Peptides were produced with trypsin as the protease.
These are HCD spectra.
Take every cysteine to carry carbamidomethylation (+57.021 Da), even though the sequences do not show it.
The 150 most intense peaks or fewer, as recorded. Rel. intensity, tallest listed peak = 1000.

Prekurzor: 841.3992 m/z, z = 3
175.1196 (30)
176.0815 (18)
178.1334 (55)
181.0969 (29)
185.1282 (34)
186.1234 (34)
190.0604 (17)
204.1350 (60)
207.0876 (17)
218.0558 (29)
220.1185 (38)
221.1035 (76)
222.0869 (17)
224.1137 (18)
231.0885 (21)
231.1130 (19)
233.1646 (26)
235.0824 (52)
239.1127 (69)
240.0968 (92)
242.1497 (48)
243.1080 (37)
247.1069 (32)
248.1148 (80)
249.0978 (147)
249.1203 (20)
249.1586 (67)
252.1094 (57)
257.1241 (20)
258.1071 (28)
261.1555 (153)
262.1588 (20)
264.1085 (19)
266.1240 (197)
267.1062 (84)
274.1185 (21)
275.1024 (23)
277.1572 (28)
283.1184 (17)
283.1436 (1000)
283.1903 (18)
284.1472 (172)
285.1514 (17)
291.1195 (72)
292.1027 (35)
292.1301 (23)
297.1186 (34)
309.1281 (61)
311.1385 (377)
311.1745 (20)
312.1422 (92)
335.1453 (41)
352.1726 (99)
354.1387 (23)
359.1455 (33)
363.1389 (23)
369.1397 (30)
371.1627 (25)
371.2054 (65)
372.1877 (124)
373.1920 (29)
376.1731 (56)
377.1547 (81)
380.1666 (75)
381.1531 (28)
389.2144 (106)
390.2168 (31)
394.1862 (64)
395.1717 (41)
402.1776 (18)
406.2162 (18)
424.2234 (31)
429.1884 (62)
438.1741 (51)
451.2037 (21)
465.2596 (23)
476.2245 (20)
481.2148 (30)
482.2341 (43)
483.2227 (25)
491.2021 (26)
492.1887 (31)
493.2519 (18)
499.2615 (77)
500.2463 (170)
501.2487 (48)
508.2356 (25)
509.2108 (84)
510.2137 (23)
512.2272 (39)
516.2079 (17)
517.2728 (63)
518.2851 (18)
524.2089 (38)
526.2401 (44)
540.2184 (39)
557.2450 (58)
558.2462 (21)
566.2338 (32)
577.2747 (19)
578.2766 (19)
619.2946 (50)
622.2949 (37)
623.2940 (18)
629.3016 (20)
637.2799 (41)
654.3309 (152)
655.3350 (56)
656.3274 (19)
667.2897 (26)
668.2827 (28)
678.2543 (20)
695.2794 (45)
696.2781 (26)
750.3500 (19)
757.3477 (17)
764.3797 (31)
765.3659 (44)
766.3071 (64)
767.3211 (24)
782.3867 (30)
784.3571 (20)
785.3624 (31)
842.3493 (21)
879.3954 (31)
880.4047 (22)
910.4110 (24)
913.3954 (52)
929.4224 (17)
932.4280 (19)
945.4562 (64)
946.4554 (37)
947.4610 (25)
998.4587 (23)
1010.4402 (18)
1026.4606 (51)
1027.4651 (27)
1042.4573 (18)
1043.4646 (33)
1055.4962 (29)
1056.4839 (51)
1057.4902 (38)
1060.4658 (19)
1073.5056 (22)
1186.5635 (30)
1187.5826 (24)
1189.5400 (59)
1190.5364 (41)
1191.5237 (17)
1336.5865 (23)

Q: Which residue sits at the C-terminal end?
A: K (lysine).

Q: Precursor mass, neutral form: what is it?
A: Neutral mass = 3 × (m/z − 1.00728) = 2521.176 Da.

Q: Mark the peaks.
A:
204.1350: y2+
261.1555: y3+
389.2144: y4+
517.2728: y5+
654.3309: y6+
782.3867: y7+
945.4562: y8+
1073.5056: y9+
311.1385: b2+
424.2234: b3+
932.4280: b8+
1189.5400: b10+
1336.5865: b11+
186.1234: y2-H2O+
371.2054: y4-H2O+
372.1877: y4-NH3+
500.2463: y5-NH3+
765.3659: y7-NH3+
1056.4839: y9-NH3+
406.2162: b3-H2O+
785.3624: b7-H2O+
1043.4646: b9-NH3+
283.1436: a2+
185.1282: int LA
224.1137: int NH-CO
239.1127: int HE-CO
240.0968: int EQ-H2O
242.1497: int LQ
243.1080: int AGN
249.0978: int HE-H2O
252.1094: int NH
257.1241: int QQ
258.1071: int EQ
266.1240: int QH
267.1062: int HE
292.1301: int QY
309.1281: int GNH
363.1389: int NHE-H2O
380.1666: int AGNH
381.1531: int NHE
394.1862: int QHQ
429.1884: int YQH
438.1741: int GNHE
451.2037: int HQQG
509.2108: int NHEQ
524.2089: int HEQE
557.2450: int QYQH
262.1588: y3+ isotope
284.1472: a2+ isotope
285.1514: a2+ 2nd isotope
312.1422: b2+ isotope
373.1920: y4-NH3+ isotope
390.2168: y4+ isotope
501.2487: y5-NH3+ isotope
510.2137: int NHEQ isotope
558.2462: int QYQH isotope
655.3350: y6+ isotope
946.4554: y8+ isotope
947.4610: y8+ 2nd isotope
1057.4902: y9-NH3+ isotope
1190.5364: b10+ isotope

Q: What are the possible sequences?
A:
  FYLAGNHEQEFLQYQHQQGGK (0.99)

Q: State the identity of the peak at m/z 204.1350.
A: The ion y2+ gives the peak at m/z 204.1350; it corresponds to the last 2 residues (GK), charge 1+.

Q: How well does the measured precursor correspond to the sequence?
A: The error is -0.7 ppm, given a calculated m/z of 841.3998.

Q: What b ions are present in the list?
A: b2, b3, b8, b10 and b11.

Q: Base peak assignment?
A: You are looking at a2+ at m/z 283.1436, which corresponds to the first 2 residues (FY), charge 1+, minus CO.